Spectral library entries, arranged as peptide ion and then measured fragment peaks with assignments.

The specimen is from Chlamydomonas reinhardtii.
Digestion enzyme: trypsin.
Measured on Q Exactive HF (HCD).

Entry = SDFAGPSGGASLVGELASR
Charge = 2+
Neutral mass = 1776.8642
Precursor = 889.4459
127.087, 55
129.066, 22
129.102, 41
130.087, 21
136.076, 34
147.113, 24
155.081, 52
158.092, 21 (y(1)-NH3)
159.092, 19
167.081, 21
175.119, 100 (y(1))
182.129, 40
183.113, 49
185.092, 20
187.144, 34
198.087, 19
200.139, 75
201.123, 23
210.124, 19
215.139, 21
228.134, 30
244.165, 21
261.124, 25
350.134, 25 (b(3))
512.295, 40
632.339, 55 (y(6))
731.403, 33 (y(7))
849.447, 29
850.452, 32
871.428, 25
931.513, 35 (y(9))
1002.561, 21 (y(10))
1059.574, 32 (y(11))
1116.610, 36 (y(12))
1203.636, 32 (y(13))
1300.685, 21 (y(14))
1301.694, 22 (y(14) iso1)
1357.717, 36 (y(15))
1365.635, 20
1436.666, 23
//
Est. probability: 0.99

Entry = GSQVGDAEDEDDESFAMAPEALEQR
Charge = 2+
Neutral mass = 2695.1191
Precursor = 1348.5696
198.087, 6 (internal-SQ-H2O)
201.087, 7 (internal-AE)
216.097, 8 (internal-SQ)
227.102, 7 (internal-PE)
244.091, 8 (internal-GDA)
245.077, 8 (internal-ED)
255.109, 17 (b(3)-H2O)
273.118, 20 (b(3))
286.151, 9 (y(2)-NH3)
298.138, 22 (internal-APE)
303.177, 48 (y(2))
309.158, 5
316.114, 6 (internal-DAE)
360.105, 6 (internal-DED)
383.155, 8
383.231, 5
432.221, 12 (y(3))
454.191, 5
526.224, 5 (b(6)-H2O)
545.301, 9 (y(4))
616.341, 36 (y(5))
733.227, 5
825.410, 8 (y(7)-NH3)
842.436, 100 (y(7))
907.964, 5
913.474, 57 (y(8))
1044.509, 28 (y(9))
1115.556, 32 (y(10))
1262.614, 16 (y(11))
1478.701, 21 (y(13))
1593.713, 11 (y(14))
1594.740, 6
1708.746, 8 (y(15))
1709.750, 9 (y(15) iso1)
1819.747, 5 (y(16)-H2O)
1837.787, 11 (y(16))
1952.834, 10 (y(17))
2152.907, 6 (y(19))
2268.877, 5
2324.953, 7 (y(21))
//
Est. probability: 0.99

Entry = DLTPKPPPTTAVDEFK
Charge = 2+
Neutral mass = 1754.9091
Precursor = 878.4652
126.056, 9
129.102, 87 (y(1)-H2O)
130.086, 9 (y(1)-NH3)
147.113, 18 (y(1))
167.118, 5 (internal-PP-CO)
171.113, 7 (internal-AV)
175.119, 5
181.097, 4 (internal-TP-H2O)
195.114, 6 (internal-PP)
199.108, 5 (internal-TP)
201.123, 39 (a(2))
226.155, 100 (internal-PK)
229.118, 22 (b(2))
245.077, 4 (internal-DE)
254.150, 7
284.161, 4
294.181, 20 (y(2))
309.192, 4 (internal-TPK-H2O)
312.155, 5 (b(3)-H2O)
327.202, 8 (internal-TPK)
330.166, 7 (b(3))
351.203, 4
405.214, 7 (y(3)-H2O)
538.254, 6 (y(4))
552.783, 23 (y(10)++)
565.298, 4 (internal-PPPTTA)
567.315, 6 (internal-PPTTAV)
601.307, 9 (y(11)++)
637.323, 4 (y(5))
664.367, 5
682.342, 10
779.394, 13
780.423, 4
811.382, 5
814.407, 8
910.456, 6 (y(8))
1007.505, 15 (y(9))
1086.551, 4 (y(10)-H2O)
1104.552, 21 (y(10))
1201.610, 32 (y(11))
//
Est. probability: 0.99